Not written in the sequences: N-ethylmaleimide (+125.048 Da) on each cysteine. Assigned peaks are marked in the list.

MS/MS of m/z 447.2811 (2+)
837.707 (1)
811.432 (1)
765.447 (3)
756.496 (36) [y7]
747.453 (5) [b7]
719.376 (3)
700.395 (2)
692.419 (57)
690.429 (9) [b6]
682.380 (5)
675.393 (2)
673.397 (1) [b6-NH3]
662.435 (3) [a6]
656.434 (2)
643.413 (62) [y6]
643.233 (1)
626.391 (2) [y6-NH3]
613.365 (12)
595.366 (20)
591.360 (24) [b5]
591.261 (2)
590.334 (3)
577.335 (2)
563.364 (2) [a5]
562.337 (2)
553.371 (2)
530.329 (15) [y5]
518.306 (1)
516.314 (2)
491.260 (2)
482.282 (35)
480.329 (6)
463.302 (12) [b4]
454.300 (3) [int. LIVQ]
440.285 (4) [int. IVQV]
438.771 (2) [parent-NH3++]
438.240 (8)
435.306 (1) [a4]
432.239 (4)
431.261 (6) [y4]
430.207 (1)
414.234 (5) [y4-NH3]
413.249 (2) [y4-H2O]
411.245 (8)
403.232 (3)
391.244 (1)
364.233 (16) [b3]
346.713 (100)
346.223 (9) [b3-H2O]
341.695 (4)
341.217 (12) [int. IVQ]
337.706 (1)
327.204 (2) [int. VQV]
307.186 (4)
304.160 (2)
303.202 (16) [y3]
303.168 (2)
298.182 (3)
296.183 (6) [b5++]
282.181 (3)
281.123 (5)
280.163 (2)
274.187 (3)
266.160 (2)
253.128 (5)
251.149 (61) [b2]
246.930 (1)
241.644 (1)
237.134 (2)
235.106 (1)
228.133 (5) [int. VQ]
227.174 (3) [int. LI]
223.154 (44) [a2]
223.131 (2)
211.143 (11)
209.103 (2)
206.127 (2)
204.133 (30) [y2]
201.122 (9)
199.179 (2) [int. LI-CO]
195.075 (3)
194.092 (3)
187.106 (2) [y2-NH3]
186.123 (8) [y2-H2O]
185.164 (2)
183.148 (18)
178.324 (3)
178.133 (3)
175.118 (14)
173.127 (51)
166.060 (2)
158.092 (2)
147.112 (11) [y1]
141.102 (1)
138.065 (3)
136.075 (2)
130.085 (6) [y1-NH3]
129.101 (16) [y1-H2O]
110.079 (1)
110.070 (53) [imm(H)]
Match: HLIVQVGK
Match probability: 0.99
PTMs: none; Mass error: -2.0 ppm; Residues whose order the peaks leave open: none

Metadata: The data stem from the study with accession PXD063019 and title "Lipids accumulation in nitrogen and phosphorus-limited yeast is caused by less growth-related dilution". Organisms in this study: Yarrowia lipolytica and Rhodotorula toruloides. The sample: strain: IFO0880; material: cells; method: label-free data-dependent acquisition, Orbitrap Fusion Lumos. Protein cleavage by trypsin. The data were collected using HCD fragmentation.